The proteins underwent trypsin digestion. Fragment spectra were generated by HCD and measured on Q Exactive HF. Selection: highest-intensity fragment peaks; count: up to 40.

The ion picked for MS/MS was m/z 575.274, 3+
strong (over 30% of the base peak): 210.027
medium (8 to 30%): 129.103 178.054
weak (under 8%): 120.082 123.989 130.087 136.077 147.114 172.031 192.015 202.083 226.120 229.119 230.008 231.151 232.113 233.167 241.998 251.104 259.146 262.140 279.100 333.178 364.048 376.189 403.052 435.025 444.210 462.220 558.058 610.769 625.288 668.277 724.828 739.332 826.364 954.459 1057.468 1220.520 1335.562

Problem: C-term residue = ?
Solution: K = lysine.

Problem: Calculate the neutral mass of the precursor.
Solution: 1722.800 Da, from (m/z − 1.00728) × 3.

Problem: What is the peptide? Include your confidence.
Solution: KFIDYCKSNYEADK
Reliability: 0.99
Runners-up: nothing close

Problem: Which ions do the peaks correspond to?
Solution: y1 +K 147.114 | y2 +D 262.140 | y3 +A 333.178 | y4 +E 462.220 | y5 +Y 625.288 | y6 +N 739.332 | y7 +S 826.364 | y8 +K 954.459 | y9 +C 1057.468 | y10 +Y 1220.520 | y10^2+ 610.769 | y11 +D 1335.562 | y11^2+ 668.277 | y12^2+ +I 724.828 | y1-18 129.103 | y1-17 130.087 | y4-18 444.210 | b2-17 259.146 | FID internal 376.189 | imm F 120.082 | imm Y 136.077

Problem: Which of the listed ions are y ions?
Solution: y1, y2, y3, y4, y5, y6, y7, y8, y9, y10, y11 and y12.